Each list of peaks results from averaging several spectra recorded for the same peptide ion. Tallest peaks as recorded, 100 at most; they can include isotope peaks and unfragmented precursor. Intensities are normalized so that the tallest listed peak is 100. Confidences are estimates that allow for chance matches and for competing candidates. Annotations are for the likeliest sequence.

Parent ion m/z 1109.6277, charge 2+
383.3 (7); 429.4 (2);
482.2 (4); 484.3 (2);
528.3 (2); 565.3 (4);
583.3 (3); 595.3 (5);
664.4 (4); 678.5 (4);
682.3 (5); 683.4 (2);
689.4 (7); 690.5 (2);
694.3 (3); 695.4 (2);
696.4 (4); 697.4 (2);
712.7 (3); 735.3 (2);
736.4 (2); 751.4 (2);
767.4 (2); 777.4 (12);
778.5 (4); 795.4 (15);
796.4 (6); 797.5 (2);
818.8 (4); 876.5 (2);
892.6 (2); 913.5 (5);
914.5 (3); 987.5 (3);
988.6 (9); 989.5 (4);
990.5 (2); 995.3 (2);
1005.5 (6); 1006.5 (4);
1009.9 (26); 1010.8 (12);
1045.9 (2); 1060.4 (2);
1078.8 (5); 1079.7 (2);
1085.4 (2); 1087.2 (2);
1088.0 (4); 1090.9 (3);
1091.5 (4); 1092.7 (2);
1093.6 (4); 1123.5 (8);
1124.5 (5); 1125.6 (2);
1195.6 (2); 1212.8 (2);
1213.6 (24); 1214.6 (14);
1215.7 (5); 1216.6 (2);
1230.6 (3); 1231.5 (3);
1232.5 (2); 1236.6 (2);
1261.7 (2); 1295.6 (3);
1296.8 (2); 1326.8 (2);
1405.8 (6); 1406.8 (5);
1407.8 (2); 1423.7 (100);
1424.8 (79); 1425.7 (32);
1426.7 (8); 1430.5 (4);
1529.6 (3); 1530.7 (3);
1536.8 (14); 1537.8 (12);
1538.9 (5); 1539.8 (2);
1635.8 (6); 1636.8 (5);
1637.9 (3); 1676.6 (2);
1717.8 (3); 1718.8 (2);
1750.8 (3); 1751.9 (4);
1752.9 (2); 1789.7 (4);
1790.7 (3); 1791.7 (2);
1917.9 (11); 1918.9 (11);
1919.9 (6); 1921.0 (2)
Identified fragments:
565.3  b6-H2O
583.3  b6
682.3  b7
683.4  b7 13C
689.4  y6
690.5  y6 13C
777.4  b8-H2O
778.5  b8-H2O 13C
795.4  b8
796.4  b8 13C
987.5  b10-H2O
988.6  y9
989.5  y9 13C
1005.5  b10
1006.5  b10 13C
1009.9  y19^2+
1195.6  y11-H2O
1213.6  y11
1214.6  y11 13C
1230.6  b12
1231.5  b12 13C
1326.8  y12
1405.8  y13-H2O
1406.8  y13-H2O 13C
1423.7  y13
1424.8  y13 13C
1536.8  y14
1537.8  y14 13C
1635.8  y15
1636.8  y15 13C
1917.9  b18
1918.9  b18 13C
Best candidate: VTPAVDVIPLPQPSDFLKPGK, firm, 99%
Calculated mass: 2217.2409 Da; Intensity explained: 63%; Source protein: Mast cell protease 1 (Mcpt1, P09650); Protein positions: 121-141; Order taken from the database: V1-T2, P3-D6, P11-Q12, P13-D15, F16-K18, P19-K21

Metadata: The analysed material came from Rattus norvegicus. Spectra were acquired by CID fragmentation. MS2 resolution: low (0.5 m/z tolerance).